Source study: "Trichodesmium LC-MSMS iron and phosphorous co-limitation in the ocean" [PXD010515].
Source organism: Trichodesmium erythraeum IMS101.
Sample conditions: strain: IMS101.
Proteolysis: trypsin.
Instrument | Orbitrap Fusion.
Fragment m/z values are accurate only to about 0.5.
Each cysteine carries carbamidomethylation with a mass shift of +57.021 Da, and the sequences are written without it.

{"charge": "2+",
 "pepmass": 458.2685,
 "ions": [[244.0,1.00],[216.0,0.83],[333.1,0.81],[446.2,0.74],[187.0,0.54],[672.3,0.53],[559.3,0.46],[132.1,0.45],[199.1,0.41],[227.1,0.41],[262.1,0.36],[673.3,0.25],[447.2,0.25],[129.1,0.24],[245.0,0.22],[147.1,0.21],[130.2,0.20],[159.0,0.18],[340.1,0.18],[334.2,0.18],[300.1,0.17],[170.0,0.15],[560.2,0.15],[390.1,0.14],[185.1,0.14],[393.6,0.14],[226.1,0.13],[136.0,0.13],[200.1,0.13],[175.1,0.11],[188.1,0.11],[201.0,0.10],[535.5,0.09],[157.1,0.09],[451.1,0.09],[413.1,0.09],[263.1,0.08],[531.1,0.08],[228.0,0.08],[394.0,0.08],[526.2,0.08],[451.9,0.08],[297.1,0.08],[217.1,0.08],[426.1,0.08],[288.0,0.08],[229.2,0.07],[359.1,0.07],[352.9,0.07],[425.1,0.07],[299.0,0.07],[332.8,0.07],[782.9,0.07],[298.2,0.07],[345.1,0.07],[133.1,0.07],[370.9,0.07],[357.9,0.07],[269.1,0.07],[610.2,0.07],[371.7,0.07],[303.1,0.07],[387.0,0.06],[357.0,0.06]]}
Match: GWLILADK
Certainty: 0.99
Calculated monoisotopic mass: 914.5226 Da
Intensity explained: 50%
Bond coverage: 6 of 7
Source protein: Beta-ketoacyl synthase (Tery_3819, Q10Y11)
Observed mass: 914.522 Da
Labelled peaks: {"129.1": "y1-H2O", "147.1": "y1", "159.0": "immonium W", "216.0": "a2", "226.1": "b2-H2O", "244.0": "b2", "262.1": "y2", "333.1": "y3", "357.0": "b3", "446.2": "y4", "447.2": "y4+i", "559.3": "y5", "560.2": "y5+i", "672.3": "y6", "673.3": "y6+i"}